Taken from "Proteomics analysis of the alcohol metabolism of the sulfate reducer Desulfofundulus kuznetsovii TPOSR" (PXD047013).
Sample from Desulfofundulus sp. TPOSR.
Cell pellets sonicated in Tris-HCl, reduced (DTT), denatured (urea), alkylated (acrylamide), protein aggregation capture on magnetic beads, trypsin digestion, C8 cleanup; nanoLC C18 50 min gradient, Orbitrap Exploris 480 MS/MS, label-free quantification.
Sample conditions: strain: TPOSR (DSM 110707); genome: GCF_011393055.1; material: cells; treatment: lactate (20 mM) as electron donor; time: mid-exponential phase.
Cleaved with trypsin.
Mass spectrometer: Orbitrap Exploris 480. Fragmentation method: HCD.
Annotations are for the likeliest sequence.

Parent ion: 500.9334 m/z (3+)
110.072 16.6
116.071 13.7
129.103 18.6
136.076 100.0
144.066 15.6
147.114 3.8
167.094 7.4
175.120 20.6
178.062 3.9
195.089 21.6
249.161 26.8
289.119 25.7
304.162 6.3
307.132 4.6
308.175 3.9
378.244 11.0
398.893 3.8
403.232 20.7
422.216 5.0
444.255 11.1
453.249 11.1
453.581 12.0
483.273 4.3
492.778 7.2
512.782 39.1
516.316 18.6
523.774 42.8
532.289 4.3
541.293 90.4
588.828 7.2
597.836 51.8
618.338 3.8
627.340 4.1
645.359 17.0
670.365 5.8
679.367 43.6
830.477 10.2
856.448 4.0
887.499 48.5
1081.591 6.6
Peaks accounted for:
y(1) 175.120
y(2) 304.162
y(3) 403.232
y(4) 516.316
y(5) 645.359
y(7) 830.477
y(8) 887.499
y(8)²⁺ 444.255
y(9)²⁺ 512.782
y(10)²⁺ 541.293
y(11)²⁺ 597.836
y(11)³⁺ 398.893
y(12)²⁺ 679.367
y(12)³⁺ 453.249
b(1) 144.066
b(2) 307.132
y(10)-H2O²⁺ 532.289
y(11)-H2O²⁺ 588.828
y(12)-H2O²⁺ 670.365
b(2)-H2O 289.119
a(1) 116.071
int GH-CO 167.094
int GH 195.089
int IGH 308.175
immonium H 110.072
immonium Y 136.076
y(12)³⁺+i 453.581
Interpretation: [+42.0106]-TYIGHGGKEIVER
Match confidence: almost certain
Chemical formula: C66H105N19O21 | Error: +3.4 ppm | Bond coverage: 11 of 12 | From protein: sulfate adenylyltransferase (SAMN02745219_03055, A0A1M6L4S9) | Residues: 2-14 | Measured neutral mass: 1499.778 Da | Order not fixed by the main ion series: G7-K8